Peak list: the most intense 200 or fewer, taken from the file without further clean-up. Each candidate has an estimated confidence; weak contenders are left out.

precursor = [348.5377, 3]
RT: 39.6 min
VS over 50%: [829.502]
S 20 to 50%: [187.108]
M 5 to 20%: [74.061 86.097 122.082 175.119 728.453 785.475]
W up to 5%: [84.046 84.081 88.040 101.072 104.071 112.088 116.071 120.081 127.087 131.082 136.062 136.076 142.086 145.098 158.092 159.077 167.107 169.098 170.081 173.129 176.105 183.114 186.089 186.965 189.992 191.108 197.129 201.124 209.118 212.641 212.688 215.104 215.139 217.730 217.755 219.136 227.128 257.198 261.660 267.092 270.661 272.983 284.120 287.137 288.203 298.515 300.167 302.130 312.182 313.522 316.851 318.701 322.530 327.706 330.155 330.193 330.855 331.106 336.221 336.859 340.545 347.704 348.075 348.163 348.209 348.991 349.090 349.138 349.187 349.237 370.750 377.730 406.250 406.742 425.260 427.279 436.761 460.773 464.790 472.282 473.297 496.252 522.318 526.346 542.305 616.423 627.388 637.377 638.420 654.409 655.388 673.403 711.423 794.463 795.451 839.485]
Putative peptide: DVTGQVRLR
Confidence: fairly high
Other candidates: none
Modified residues: none; Error: +2.8 ppm; Explained intensity: 69%; Source protein: Major vault protein (MVP, Q14764); Position in protein: 76-84; Taxon: Homo sapiens; Measured neutral mass: 1042.591 Da; Order taken from the database: Q5-R7
Peaks accounted for: 74.06 = imm. T, 84.05 = imm. Q-NH3, 86.10 = imm. L/I, 88.04 = a1, 101.07 = imm. Q, 112.09 = imm. R-NH3, 131.08 = internal TG-CO, 158.09 = y1-NH3, 159.08 = internal TG, 173.13 = internal VT-CO, 175.12 = y1, 183.11 = internal VT-H2O, 186.09 = internal GQ, 187.11 = a2, 201.12 = internal VT, 215.10 = b2, 287.14 = internal TGQ, 288.20 = y2, 327.71 = y5-NH3++, 336.22 = y5++, 406.25 = y7-H2O++, 406.74 = y7-NH3++, 427.28 = y3-NH3, 464.79 = y8++, 526.35 = y4-NH3, 654.41 = y5-NH3, 711.42 = y6-NH3, 728.45 = y6, 829.50 = y7

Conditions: Derived from Homo sapiens. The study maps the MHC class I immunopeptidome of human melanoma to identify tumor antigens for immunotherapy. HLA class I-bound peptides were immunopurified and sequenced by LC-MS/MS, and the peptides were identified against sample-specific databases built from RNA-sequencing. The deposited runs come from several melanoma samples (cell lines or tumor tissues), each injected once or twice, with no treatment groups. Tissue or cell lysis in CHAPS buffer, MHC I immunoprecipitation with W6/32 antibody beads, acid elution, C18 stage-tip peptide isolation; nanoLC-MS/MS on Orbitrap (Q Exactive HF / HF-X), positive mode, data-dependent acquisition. The sample: extract: MHC class I immunoprecipitated peptides. No protease digestion was performed before the peptides were measured.